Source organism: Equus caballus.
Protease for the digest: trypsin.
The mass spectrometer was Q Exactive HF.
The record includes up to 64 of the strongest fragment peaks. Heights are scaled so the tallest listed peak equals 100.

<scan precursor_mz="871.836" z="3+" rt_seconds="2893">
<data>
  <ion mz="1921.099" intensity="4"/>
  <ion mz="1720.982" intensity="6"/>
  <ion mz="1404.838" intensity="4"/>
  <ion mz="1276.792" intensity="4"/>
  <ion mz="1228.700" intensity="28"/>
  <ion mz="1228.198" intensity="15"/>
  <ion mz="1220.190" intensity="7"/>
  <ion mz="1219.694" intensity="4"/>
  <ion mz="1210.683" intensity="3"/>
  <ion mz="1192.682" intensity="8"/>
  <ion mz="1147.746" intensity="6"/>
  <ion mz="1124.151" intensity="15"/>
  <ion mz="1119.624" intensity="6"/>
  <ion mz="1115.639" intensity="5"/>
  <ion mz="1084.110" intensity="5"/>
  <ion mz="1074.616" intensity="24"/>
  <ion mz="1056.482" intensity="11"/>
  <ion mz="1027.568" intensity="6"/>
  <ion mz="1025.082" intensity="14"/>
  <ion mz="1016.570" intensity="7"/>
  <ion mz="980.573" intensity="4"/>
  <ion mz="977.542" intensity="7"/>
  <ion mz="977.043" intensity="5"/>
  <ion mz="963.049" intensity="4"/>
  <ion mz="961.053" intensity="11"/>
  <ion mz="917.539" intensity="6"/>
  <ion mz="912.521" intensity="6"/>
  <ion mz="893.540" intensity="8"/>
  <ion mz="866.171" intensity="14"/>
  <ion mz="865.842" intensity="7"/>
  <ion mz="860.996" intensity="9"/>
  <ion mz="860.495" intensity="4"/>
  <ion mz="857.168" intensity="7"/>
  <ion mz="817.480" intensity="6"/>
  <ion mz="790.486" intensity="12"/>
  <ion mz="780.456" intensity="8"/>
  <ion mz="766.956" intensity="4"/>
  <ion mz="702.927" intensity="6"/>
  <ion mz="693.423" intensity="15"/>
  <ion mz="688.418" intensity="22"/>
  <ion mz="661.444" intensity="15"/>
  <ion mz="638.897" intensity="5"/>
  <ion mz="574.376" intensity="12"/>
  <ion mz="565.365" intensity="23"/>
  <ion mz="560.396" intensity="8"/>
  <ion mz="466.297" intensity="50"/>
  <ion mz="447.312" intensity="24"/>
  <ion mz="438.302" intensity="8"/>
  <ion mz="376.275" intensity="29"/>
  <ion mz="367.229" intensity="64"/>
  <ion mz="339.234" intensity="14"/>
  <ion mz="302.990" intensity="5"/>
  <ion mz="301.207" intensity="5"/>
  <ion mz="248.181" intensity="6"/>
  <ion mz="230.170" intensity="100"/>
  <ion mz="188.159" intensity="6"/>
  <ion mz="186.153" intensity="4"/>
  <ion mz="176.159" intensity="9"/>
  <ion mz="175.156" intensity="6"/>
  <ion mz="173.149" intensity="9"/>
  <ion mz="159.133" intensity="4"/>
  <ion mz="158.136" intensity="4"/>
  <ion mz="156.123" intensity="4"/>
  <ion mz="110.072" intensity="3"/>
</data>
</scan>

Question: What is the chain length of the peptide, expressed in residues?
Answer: It has 17 residues.

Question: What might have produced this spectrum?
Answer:
  (tmt)-HVVQSLSTQQEK(tmt)ETIAK(tmt) - secure

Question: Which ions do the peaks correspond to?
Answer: imm H = 110.072; cleaved tag = 230.170; a1+ = 339.234; b1+ = 367.229; y1+ = 376.275; a2+ = 438.302; y2+ = 447.312; b2+ = 466.297; y3+ = 560.396; b3+ = 565.365; y6++ = 574.376; y7++ = 638.897; y4+ = 661.444; b4+ = 693.423; y8++ = 702.927; y9++ = 766.956; b5+ = 780.456; y5+ = 790.486; y10++ = 817.480; y11++ = 860.996; prec-H2O+++ = 865.842; prec-NH3+++ = 866.171; b6+ = 893.540; b12++ = 912.521; y12++ = 917.539; y13++ = 961.053; b13++ = 977.043; b13++ isotope = 977.542; b7+ = 980.573; y14-NH3++ = 1016.570; y14++ = 1025.082; b14++ = 1027.568; y15++ = 1074.616; b15++ = 1084.110; y16-NH3++ = 1115.639; b16++ = 1119.624; y16++ = 1124.151; y6+ = 1147.746; y7+ = 1276.792; y8+ = 1404.838; y11+ = 1720.982; y13+ = 1921.099

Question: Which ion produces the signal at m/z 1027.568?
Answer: That peak, m/z 1027.568, is b14++: the first 14 residues (HVVQSLSTQQEKET), charge 2+.